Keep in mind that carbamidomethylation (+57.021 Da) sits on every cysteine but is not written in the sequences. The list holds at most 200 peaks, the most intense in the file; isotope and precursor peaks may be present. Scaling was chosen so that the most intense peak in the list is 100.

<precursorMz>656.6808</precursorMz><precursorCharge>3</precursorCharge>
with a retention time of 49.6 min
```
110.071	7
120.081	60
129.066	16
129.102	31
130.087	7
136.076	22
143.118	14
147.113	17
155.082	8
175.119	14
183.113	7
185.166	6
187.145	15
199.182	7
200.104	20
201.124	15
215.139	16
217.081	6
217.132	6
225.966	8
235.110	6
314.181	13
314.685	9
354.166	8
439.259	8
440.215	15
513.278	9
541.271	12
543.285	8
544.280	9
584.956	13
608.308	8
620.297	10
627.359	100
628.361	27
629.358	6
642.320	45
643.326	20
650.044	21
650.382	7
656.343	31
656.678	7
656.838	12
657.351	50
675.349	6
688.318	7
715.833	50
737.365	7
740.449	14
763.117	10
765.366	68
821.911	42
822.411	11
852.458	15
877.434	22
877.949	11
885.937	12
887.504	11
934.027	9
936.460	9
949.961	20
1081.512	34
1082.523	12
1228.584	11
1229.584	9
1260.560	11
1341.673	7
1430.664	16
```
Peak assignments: imm(F) = 120.08, y1 = 175.12, y5++ = 314.18, y5++ isotope = 314.69, int. PLND = 440.22, b4 = 513.28, b9++ = 541.27, y5 = 627.36, y5 isotope = 628.36, b5 = 642.32, b5 isotope = 643.33, precursor+++ = 656.68, y6 = 740.45, b7 = 852.46, y7 = 887.50, b9 = 1081.51, b9 isotope = 1082.52, b10 = 1228.58, b10 isotope = 1229.58, b11 = 1341.67
Possible identities:
* RQEVEPLNDFLPNQIR	90%
Modifications: none
Elemental formula: C86H138N26O27
Monoisotopic mass: 1967.0225 Da
Error: -1.0 ppm
Matched intensity: 38%
Backbone bonds with an ion: 7 of 15
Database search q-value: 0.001
Stretches of unproven order: R1-V4, P6-L7, N8-D9, P12-I15

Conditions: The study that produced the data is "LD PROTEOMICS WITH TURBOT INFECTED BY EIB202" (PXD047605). This sample is of Scophthalmus maximus origin. Recorded for this sample: material: liver lipid droplets; time: 48 hours post-injection; treatment: PBS injection (control). Proteolysis: trypsin. MS/MS on Q Exactive HF, fragmentation by HCD.